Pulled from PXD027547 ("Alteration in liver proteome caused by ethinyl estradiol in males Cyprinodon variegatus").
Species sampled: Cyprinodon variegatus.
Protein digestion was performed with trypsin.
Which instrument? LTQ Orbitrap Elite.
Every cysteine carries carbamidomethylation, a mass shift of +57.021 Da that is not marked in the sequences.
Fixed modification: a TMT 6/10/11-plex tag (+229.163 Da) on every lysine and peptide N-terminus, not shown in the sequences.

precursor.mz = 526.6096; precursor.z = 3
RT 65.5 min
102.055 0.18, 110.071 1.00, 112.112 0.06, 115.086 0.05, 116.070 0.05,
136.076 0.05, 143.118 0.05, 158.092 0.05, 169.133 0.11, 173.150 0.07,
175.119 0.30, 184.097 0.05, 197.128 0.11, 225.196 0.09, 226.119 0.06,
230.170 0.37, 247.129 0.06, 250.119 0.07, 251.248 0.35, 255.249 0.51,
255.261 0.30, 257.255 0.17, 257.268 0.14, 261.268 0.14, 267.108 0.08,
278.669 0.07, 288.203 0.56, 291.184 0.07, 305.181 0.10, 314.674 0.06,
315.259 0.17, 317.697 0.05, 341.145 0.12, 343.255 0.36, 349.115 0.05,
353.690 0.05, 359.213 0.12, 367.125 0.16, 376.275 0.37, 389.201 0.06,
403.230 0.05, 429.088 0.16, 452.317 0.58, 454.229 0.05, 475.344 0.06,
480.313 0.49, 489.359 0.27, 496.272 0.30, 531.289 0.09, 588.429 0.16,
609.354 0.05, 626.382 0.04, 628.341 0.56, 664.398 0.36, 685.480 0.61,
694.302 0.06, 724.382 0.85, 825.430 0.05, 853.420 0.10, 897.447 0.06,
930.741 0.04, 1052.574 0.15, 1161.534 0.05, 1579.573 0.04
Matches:
* LHEDEPPQDLR (confident, 99%)
Modifications: only the fixed ones
Molecular formula: C65[13C]4H109N18[15N]O23
Mass error: +1.4 ppm
Cleavages seen: 10 of 10
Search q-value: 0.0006
Stretches of unproven order: none
Matched peaks: 175.119 y1, 288.203 y2, 403.230 y3, 531.289 y4, 628.341 y5, 314.674 y5^2+, 343.255 b1, 480.313 b2, 609.354 b3, 305.181 b3^2+, 724.382 b4, 853.420 b5, 158.092 y1-NH3, 353.690 b4-H2O^2+, 315.259 a1, 452.317 a2, 825.430 a5, 226.119 int PQ, 267.108 int HE, 341.145 int PQD, 454.229 int PQDL, 102.055 immonium E, 110.071 immonium H, 230.170 cleaved tag